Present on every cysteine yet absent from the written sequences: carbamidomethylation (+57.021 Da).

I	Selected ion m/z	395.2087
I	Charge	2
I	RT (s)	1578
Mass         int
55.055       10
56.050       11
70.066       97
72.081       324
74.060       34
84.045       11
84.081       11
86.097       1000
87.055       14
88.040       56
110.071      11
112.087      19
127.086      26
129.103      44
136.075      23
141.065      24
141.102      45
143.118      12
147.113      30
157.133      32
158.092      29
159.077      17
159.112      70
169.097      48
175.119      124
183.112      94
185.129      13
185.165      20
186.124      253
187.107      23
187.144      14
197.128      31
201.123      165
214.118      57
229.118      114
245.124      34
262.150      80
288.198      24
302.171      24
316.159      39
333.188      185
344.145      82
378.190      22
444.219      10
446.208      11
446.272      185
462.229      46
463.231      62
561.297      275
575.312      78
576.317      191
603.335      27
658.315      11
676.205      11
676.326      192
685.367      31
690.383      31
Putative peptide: LDDLASR
Probability correct: 0.99
Chemical formula: C32H56N10O13
Monoisotopic mass: 788.4028 Da
Share of listed intensity explained: 59%
Bond coverage: 6 of 6
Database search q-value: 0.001
Protein match: PA containing protein (RAM_04395, A0A9R0U696)
Taxon: Amycolatopsis mediterranei
Measured neutral mass: 788.403 Da
Fragment assignments: 175.12 -> y1 | 262.15 -> y2 | 333.19 -> y3 | 446.27 -> y4 | 561.30 -> y5 | 676.33 -> y6 | 229.12 -> b2 | 344.15 -> b3 | 158.09 -> y1-NH3 | 245.12 -> y2-NH3 | 316.16 -> y3-NH3 | 658.32 -> y6-H2O | 201.12 -> a2 | 141.07 -> internal AS-H2O | 157.13 -> internal LA-CO | 159.08 -> internal AS | 185.13 -> internal LA | 86.10 -> imm L/I | 88.04 -> imm D | 112.09 -> imm R-NH3

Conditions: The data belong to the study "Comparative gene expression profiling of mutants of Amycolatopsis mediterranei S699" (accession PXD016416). The sample was prepared from Amycolatopsis mediterranei S699. The sample: material: cells. The proteins were cleaved with trypsin. Instrument for these spectra: Q Exactive.